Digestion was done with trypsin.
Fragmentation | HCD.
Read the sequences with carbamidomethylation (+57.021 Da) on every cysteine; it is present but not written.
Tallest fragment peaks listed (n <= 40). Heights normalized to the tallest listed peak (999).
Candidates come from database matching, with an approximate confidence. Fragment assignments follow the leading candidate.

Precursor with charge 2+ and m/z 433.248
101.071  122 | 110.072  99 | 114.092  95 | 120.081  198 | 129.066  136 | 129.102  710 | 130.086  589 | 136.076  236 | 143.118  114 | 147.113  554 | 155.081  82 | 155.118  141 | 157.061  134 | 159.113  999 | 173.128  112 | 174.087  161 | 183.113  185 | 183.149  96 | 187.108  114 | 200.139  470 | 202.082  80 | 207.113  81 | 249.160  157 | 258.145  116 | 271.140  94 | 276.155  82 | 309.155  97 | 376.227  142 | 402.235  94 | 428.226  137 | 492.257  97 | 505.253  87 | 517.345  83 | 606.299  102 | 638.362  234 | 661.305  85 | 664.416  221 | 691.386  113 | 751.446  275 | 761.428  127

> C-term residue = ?
K, that is, lysine.

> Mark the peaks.
147.11 -> y1 | 517.35 -> y4 | 664.42 -> y5 | 751.45 -> y6 | 376.23 -> y6^2 | 202.08 -> b2 | 505.25 -> b4 | 606.30 -> b5 | 129.10 -> y1-18 | 130.09 -> y1-17 | 174.09 -> a2 | 492.26 -> int(SFRT) | 120.08 -> immonium F

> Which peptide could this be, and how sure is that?
NSFRTLK 0.99

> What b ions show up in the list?
b2, b4 and b5.

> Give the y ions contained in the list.
y1, y4, y5 and y6.

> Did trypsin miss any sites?
Count: 1. Location: after R4.

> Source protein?
Diamine oxidase [copper-containing] (Aoc1, Q8JZQ5), residues 527 to 533.